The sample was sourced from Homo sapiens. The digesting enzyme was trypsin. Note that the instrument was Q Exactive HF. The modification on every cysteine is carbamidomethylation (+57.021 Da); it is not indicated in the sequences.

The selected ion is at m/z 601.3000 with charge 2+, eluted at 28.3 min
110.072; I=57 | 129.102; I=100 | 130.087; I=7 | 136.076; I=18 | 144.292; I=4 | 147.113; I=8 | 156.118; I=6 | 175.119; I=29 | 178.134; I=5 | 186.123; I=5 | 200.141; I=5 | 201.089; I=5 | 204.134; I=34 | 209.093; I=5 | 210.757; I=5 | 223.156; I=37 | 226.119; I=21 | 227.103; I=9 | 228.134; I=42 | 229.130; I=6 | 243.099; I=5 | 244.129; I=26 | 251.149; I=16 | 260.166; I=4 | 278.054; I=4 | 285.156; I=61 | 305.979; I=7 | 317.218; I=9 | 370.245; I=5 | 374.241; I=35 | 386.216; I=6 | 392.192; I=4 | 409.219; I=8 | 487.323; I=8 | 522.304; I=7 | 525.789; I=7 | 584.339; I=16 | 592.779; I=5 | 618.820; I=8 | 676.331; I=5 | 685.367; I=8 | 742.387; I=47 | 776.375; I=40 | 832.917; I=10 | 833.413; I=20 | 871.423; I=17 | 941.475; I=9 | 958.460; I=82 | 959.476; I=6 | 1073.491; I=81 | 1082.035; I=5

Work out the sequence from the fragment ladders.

The precursor ion (m/z 601.3000, charge 2+) has a neutral mass of 1200.585 Da.

y series, C-terminal residue first, counted from water plus a proton (19.018):
y1 175.119: +156.101 = R
y3 409.219: +234.100 = a gap that may be A + Y, or F + S, or H + P (this step gives no order)
y4 522.304: +113.085 = L/I
y5 685.367: +163.063 = Y
y6 742.387: +57.020 = G
y7 871.423: +129.036 = E
y8 958.460: +87.037 = S
y9 1073.491: +115.031 = D
Taking the last y ion from MH+ leaves 128.10 = K

Together the steps give KDSEGYL[234.100]R, with each open stretch written as its mass. L stands for leucine or isoleucine, which have the same mass.

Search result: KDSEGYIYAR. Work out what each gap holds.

YA weighs 234.100, for the gap of 234.100.
Peptide mass: 1200.578 Da (calculated).

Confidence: firm
Fragment assignments:
ion	m/z
y1	175.119
y3	409.219
y4	522.304
y5	685.367
y6	742.387
y7	871.423
y8	958.460
y9	1073.491
b2	244.129
y2-NH3	229.130
y3-NH3	392.192
b2-H2O	226.119
b2-NH3	227.103
precursor-NH3^2+	592.779
imm(Y)	136.076